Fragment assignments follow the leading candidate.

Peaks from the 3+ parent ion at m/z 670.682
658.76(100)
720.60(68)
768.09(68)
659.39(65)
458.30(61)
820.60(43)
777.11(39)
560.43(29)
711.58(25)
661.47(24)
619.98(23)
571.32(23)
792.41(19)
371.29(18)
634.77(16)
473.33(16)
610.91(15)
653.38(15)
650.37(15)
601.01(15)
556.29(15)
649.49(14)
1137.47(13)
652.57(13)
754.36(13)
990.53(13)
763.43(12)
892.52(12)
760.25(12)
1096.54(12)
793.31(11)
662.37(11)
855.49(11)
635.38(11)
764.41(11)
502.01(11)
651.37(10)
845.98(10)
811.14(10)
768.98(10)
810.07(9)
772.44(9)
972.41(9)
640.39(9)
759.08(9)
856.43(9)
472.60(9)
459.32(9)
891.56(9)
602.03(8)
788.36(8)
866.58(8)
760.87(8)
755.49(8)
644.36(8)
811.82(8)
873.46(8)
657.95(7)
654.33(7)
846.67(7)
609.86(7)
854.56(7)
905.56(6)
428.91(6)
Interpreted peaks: y3 at 371.29, y4 at 458.30, y5 at 571.32, y7 at 772.44, y8 at 873.46, y11^2+ at 609.86, b4 at 473.33, b7 at 792.41, b9 at 990.53, b11^2+ at 619.98, b13^2+ at 720.60, b14^2+ at 777.11, b15^2+ at 820.60, y6-18 at 640.39, y8-18 at 855.49, b6-18 at 659.39, b10-18^2+ at 560.43, b14-18^2+ at 768.09, y4 isotope at 459.32, b7 isotope at 793.31
Potential peptides: {"YPIVFGDPTFTNSLSPVR": "confident"}
Mods: none | Chemical formula: C94H140N22O27 | Monoisotopic mass: 2009.0258 Da | Explained intensity: 49% | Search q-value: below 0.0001 | Organism: Magallana gigas

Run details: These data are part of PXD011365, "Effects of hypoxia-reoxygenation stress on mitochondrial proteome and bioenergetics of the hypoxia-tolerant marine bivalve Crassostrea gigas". Source organism: Magallana gigas. Sample details: material: gill mitochondria; extract: phosphoprotein-enriched mitochondrial proteins. The peptides result from digestion with trypsin. MS2 resolution: low (0.5 m/z tolerance).